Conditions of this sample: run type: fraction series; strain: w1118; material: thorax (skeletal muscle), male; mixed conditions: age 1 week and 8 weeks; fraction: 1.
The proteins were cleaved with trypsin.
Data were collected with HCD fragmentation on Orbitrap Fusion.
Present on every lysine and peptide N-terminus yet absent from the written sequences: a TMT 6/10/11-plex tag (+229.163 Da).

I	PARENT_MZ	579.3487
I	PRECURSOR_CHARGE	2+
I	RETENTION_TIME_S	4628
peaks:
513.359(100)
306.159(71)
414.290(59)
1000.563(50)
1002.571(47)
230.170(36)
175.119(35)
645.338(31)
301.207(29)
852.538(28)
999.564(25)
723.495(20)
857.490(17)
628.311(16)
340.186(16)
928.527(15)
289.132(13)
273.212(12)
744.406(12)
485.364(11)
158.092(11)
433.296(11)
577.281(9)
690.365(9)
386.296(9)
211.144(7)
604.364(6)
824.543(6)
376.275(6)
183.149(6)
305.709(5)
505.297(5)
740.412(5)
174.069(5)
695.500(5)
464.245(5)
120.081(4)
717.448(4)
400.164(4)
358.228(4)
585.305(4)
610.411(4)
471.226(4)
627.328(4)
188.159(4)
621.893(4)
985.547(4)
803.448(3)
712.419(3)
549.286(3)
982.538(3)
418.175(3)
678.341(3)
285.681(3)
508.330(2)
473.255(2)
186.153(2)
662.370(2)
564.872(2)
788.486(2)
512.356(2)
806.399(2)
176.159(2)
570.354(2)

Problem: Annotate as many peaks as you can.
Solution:
175.119  y1
306.159  y2
645.338  y5
744.406  y6
857.490  y7
301.207  b1
414.290  b2
513.359  b3
610.411  b4
723.495  b5
852.538  b6
158.092  y1-NH3
289.132  y2-NH3
418.175  y3-NH3
627.328  y5-H2O
628.311  y5-NH3
273.212  a1
386.296  a2
485.364  a3
695.500  a5
824.543  a6
183.149  int(PL-CO)
211.144  int(PL)
340.186  int(PLE)
471.226  int(PLEM)
230.170  cleaved tag

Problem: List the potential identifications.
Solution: ALVPLEMR, probability 99%

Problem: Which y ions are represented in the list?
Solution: y1, y2, y5, y6 and y7.

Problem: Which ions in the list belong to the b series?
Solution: b1, b2, b3, b4, b5 and b6.